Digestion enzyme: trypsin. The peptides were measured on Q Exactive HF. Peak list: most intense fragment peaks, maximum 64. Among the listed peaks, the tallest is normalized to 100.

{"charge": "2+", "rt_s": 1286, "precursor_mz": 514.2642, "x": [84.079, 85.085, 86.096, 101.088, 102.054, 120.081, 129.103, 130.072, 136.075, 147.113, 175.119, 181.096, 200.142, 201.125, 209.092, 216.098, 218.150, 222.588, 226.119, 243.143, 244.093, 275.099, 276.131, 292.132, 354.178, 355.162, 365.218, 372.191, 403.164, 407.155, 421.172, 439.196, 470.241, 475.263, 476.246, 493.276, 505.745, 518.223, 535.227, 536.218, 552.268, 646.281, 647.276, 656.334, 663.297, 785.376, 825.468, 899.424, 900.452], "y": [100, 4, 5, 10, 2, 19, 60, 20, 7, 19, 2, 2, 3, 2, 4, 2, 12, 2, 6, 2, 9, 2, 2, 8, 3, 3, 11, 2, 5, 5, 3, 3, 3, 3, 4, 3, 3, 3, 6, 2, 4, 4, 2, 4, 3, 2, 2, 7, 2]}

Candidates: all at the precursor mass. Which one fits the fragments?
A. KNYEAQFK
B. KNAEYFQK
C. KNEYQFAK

(C)
A count of matched b and y ions gives 5 for A, 4 for B and 10 for C.

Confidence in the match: almost certain
Assignments: 84.079 is K-NH3 immonium | 102.054 is E immonium | 120.081 is F immonium | 129.103 is y1-H2O | 136.075 is Y immonium | 147.113 is y1 | 201.125 is y2-NH3 | 218.150 is y2 | 226.119 is b2-NH3 | 243.143 is b2 | 354.178 is b3-H2O | 355.162 is b3-NH3 | 365.218 is y3 | 372.191 is b3 | 403.164 is int EYQ-H2O | 407.155 is int NEY | 421.172 is int EYQ | 439.196 is int YQF | 475.263 is y4-H2O | 476.246 is y4-NH3 | 493.276 is y4 | 505.745 is prec-NH3(2+) | 518.223 is b4-NH3 | 646.281 is b5-NH3 | 656.334 is y5 | 663.297 is b5 | 785.376 is y6 | 899.424 is y7